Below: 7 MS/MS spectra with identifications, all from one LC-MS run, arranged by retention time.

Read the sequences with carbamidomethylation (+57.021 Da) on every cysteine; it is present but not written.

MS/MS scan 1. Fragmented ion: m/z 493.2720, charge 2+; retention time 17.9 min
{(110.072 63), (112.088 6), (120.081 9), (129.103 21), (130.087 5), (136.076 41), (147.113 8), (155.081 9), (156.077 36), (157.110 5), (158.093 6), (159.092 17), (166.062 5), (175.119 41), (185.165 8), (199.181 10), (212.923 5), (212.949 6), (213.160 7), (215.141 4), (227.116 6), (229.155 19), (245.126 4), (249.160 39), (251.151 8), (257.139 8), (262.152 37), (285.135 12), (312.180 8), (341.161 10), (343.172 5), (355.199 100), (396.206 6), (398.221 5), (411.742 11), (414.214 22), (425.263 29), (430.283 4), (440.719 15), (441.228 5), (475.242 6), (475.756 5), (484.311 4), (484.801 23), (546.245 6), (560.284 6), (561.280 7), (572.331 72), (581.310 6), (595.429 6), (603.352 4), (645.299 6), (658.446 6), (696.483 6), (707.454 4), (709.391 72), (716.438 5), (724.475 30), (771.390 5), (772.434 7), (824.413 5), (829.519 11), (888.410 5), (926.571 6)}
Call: YIHFLHR
ID confidence: almost certain, 99%
Molecular formula: C48H68N14O9 | Measured neutral mass: 984.529 Da | Order taken from the database: none
Fragment ions: 110.072 immonium H; 112.088 immonium R-NH3; 120.081 immonium F; 136.076 immonium Y; 157.110 y1-H2O; 158.093 y1-NH3; 175.119 y1; 249.160 a2; 251.151 IH internal; 257.139 HF-CO internal; 285.135 HF internal; 312.180 y2; 355.199 y5²⁺; 396.206 b3-H2O; 398.221 IHF internal; 411.742 y6²⁺; 414.214 b3; 425.263 y3; 561.280 b4; 572.331 y4; 709.391 y5

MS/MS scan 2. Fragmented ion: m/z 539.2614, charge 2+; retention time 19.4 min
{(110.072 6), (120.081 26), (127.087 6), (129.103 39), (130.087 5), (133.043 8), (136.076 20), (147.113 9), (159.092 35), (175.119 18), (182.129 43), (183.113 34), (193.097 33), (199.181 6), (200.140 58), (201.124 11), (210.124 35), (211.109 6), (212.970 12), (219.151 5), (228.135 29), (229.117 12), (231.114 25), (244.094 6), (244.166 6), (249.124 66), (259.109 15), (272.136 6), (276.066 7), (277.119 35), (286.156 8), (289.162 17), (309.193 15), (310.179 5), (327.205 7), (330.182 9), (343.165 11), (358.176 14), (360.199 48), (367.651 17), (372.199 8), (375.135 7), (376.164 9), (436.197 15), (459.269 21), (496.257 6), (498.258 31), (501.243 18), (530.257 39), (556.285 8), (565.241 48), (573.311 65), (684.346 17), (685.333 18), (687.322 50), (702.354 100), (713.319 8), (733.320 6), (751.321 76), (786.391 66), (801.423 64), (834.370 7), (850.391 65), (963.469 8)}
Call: QVVWEM(ox)NR
ID confidence: almost certain, 99%
Molecular formula: C46H72N14O14S | Measured neutral mass: 1076.508 Da | Order taken from the database: Q1-V2
Fragment ions: 159.092 immonium W; 175.119 y1; 200.140 a2; 210.124 b2-H2O; 211.109 b2-NH3; 228.135 b2; 272.136 y2-NH3; 289.162 y2; 309.193 b3-H2O; 310.179 b3-NH3; 327.205 b3; 367.651 y5-NH3²⁺; 372.199 y3-CH4SO; 376.164 y5²⁺; 436.197 y3; 496.257 b4-NH3; 501.243 y4-CH4SO; 530.257 prec-H2O²⁺; 565.241 y4; 687.322 y5-CH4SO; 751.321 y5; 786.391 y6-CH4SO; 850.391 y6
Likely also present: EFVENVANR, charge 2, m/z 539.27; its peaks: 277.119 b2; 360.199 y3; 459.269 y4; 573.311 y5; 702.354 y6; 801.423 y7

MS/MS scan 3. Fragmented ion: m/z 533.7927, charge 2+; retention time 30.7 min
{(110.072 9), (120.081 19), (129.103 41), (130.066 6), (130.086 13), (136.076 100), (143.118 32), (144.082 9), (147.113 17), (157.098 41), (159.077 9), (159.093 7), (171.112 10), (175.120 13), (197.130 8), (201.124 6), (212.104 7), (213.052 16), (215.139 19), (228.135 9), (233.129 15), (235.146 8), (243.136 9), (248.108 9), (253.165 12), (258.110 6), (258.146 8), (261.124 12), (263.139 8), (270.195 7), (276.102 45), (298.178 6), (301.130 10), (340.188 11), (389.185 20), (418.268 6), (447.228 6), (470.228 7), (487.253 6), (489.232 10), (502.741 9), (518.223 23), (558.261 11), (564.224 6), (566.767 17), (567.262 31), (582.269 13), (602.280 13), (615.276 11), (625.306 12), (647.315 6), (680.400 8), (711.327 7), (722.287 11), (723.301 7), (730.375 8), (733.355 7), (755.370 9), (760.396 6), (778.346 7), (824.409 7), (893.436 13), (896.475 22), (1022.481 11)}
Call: AVSEYVASIK
ID confidence: almost certain, 99%
Molecular formula: C48H79N11O16 | Measured neutral mass: 1065.571 Da | Order taken from the database: A1-V2, Y5-V6, A7-I9
Fragment ions: 129.103 y1-H2O; 130.086 y1-NH3; 136.076 immonium Y; 143.118 a2; 147.113 y1; 171.112 b2; 258.146 b3; 418.268 y4; 680.400 y6; 896.475 y8

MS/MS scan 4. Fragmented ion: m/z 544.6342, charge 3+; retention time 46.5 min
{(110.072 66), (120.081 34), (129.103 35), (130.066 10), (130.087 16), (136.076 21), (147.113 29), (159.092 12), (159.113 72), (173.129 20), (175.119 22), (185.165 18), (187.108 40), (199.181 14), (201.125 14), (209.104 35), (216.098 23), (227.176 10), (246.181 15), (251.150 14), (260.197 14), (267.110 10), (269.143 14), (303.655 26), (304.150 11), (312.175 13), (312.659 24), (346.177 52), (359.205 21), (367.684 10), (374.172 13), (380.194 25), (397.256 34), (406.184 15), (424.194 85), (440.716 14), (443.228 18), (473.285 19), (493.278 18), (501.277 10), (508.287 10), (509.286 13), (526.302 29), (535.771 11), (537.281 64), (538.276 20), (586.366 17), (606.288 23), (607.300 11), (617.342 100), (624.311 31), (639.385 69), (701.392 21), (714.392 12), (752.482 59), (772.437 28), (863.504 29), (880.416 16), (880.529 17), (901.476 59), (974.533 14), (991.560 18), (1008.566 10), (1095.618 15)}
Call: HASQLSQQLLEHLK
ID confidence: almost certain, 99%
Molecular formula: C71H118N22O22 | Measured neutral mass: 1630.881 Da | Order taken from the database: H1-A2, S3-Q4
Fragment ions: 110.072 immonium H; 129.103 y1-H2O; 130.087 y1-NH3; 147.113 y1; 173.129 LS-CO internal; 199.181 LL-CO internal; 201.125 LS internal; 209.104 b2; 216.098 SQ internal; 227.176 LL internal; 251.150 HL internal; 260.197 y2; 267.110 EH internal; 269.143 b5²⁺; 303.655 b6-H2O²⁺; 312.659 b6²⁺; 367.684 b7-H2O²⁺; 380.194 LEH internal; 397.256 y3; 406.184 b4-H2O; 424.194 b4; 440.716 b8²⁺; 493.278 LLEH internal; 508.287 y4-H2O; 509.286 a5; 526.302 y4; 537.281 b5; 624.311 b6; 639.385 y5; 863.504 y7-NH3; 880.529 y7; 991.560 y8-NH3; 1095.618 y9

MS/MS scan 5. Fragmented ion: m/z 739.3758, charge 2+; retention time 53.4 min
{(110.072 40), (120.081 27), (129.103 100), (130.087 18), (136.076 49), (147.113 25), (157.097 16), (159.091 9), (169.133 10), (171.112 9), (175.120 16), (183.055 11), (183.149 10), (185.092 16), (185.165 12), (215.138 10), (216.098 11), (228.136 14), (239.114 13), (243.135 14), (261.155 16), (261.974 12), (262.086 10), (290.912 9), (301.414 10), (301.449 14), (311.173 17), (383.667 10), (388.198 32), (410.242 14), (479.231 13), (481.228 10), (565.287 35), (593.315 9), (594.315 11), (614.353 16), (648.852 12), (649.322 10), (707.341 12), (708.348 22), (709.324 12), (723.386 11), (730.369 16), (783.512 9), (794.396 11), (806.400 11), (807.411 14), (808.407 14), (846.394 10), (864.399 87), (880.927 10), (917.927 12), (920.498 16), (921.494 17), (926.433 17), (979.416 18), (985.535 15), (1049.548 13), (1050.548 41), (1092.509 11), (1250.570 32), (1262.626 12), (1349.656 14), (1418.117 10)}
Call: KVGTLDPSDGFWR
ID confidence: almost certain, 99%
Molecular formula: C67H100N18O20 | Measured neutral mass: 1476.737 Da | Order taken from the database: G3-T4, P7-D9, G10-W12
Fragment ions: 120.081 immonium F; 159.091 immonium W; 175.120 y1; 565.287 y4; 614.353 b6; 730.369 prec-H2O²⁺; 846.394 y7-H2O; 864.399 y7; 979.416 y8; 1092.509 y9; 1250.570 y11; 1349.656 y12

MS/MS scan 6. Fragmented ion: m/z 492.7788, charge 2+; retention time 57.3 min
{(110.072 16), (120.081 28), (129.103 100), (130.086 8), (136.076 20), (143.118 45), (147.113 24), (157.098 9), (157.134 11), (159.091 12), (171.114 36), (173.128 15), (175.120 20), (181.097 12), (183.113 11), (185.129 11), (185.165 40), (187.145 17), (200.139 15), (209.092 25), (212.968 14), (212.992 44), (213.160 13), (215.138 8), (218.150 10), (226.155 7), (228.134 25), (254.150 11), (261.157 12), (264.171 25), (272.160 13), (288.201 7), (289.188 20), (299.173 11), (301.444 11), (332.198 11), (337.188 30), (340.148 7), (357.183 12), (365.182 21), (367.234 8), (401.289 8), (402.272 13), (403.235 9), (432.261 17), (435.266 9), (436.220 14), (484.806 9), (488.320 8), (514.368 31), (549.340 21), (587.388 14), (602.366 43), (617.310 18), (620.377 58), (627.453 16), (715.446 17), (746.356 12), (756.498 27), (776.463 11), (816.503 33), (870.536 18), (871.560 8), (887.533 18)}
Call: (pyro)-QPGVAFIAAK
ID confidence: almost certain, 99%
Molecular formula: C47H73N11O12 | Measured neutral mass: 983.543 Da | Order taken from the database: Q1-P2, G3-V4
Fragment ions: 120.081 immonium F; 129.103 y1-H2O; 130.086 y1-NH3; 147.113 y1; 181.097 a2; 200.139 y2-H2O; 209.092 b2; 218.150 y2; 228.134 GVA internal; 254.150 PGV internal; 272.160 y3-NH3; 289.188 y3; 332.198 AFI internal; 337.188 a4; 365.182 b4; 402.272 y4; 403.235 AFIA internal; 436.220 b5; 549.340 y5; 620.377 y6; 776.463 y8

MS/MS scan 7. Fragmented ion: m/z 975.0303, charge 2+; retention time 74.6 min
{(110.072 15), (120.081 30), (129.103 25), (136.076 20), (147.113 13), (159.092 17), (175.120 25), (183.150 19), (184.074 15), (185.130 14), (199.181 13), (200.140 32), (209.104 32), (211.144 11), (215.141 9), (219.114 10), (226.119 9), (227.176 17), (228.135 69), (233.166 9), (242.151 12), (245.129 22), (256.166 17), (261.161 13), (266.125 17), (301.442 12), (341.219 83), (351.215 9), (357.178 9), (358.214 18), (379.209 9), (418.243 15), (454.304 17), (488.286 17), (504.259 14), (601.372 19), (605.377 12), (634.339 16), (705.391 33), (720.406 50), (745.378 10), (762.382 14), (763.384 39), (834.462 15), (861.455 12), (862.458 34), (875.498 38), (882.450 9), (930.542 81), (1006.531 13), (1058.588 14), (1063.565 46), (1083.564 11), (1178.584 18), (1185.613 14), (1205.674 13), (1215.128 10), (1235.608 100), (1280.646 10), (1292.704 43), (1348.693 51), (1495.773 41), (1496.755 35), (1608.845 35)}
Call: NLILFLGDGMGISTVTAAR
ID confidence: almost certain, 99%
Molecular formula: C86H145N23O26S | Measured neutral mass: 1948.046 Da | Order taken from the database: N1-L2, G11-I12, S13-V15, T16-A18
Fragment ions: 120.081 immonium F; 175.120 y1; 199.181 LI-CO internal; 200.140 a2; 227.176 LI internal; 228.135 b2; 233.166 LF-CO internal; 261.161 LF internal; 341.219 b3; 418.243 y4; 454.304 b4; 601.372 b5; 705.391 y7; 875.498 y9; 1006.531 y10; 1063.565 y11; 1178.584 y12; 1235.608 y13; 1348.693 y14; 1495.773 y15; 1608.845 y16

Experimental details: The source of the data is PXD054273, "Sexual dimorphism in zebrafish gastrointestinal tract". The origin of the sample is Danio rerio. GI tract homogenized in 1% SDS with sonication; proteins run ~2 cm into 12% SDS-PAGE, in-gel reduction, alkylation and trypsin digestion; peptides extracted with formic acid/acetonitrile; label-free LC-MS/MS on Q Exactive HF. Recorded for this sample: material: gastrointestinal tract. The digesting enzyme was trypsin. Note that the data were acquired on Q Exactive HF with HCD fragmentation.